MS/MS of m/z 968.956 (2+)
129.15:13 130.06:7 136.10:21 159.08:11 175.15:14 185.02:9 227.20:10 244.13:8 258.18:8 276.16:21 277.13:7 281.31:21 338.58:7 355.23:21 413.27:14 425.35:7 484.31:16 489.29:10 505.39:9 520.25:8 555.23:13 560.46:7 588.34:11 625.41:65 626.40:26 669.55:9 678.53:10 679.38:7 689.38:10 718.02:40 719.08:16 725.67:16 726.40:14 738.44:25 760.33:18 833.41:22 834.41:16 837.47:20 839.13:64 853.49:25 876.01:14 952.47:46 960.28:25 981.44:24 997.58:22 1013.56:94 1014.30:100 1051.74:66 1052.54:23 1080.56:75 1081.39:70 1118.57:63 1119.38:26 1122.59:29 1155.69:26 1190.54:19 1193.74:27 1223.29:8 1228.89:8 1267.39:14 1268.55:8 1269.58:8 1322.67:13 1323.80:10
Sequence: EMPEQEAAVDVIPDHTR, near certain, 99%
Mods: none | Chemical formula: C81H129N23O30S | Share of listed intensity explained: 34% | Protein: Zinc finger protein 318 (Znf318, Q99PP2) | Order not shown by the fragments: E1-M2, P3-Q5, P13-D14
Interpreted peaks:
129.15 13 ?
130.06 7 ?
136.10 21 ?
159.08 11 ?
175.15 14 y1+
185.02 9 ?
227.20 10 ?
244.13 8 ?
258.18 8 y2-H2O+
276.16 21 y2+
277.13 7 ?
281.31 21 ?
338.58 7 ?
355.23 21 ?
413.27 14 y3+
425.35 7 ?
484.31 16 ?
489.29 10 ?
505.39 9 ?
520.25 8 ?
555.23 13 ?
560.46 7 ?
588.34 11 ?
625.41 65 y5+
626.40 26 y5+ isotope
669.55 9 ?
678.53 10 ?
679.38 7 ?
689.38 10 ?
718.02 40 ?
719.08 16 ?
725.67 16 ?
726.40 14 b6-H2O+
738.44 25 y6+
760.33 18 ?
833.41 22 ?
834.41 16 ?
837.47 20 y7+
839.13 64 y15++
853.49 25 ?
876.01 14 ?
952.47 46 y8+
960.28 25 p-H2O++
981.44 24 ?
997.58 22 ?
1013.56 94 ?
1014.30 100 ?
1051.74 66 y9+
1052.54 23 y9+ isotope
1080.56 75 ?
1081.39 70 ?
1118.57 63 ?
1119.38 26 ?
1122.59 29 y10+
1155.69 26 ?
1190.54 19 ?
1193.74 27 y11+
1223.29 8 ?
1228.89 8 ?
1267.39 14 ?
1268.55 8 ?
1269.58 8 ?
1322.67 13 y12+
1323.80 10 y12+ isotope

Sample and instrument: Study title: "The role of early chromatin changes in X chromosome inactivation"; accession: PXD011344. The sample was obtained from Mus musculus. Conditions of this sample: strain: TX1072 female embryonic stem cell line or derived clone; material: embryonic stem cell nuclear extract; extract: anti-FLAG immunoprecipitation, on-bead digest. Protease used: trypsin. Fragmentation: HCD; instrument: Orbitrap Fusion. The fragment scans are low resolution (about ±0.5 m/z).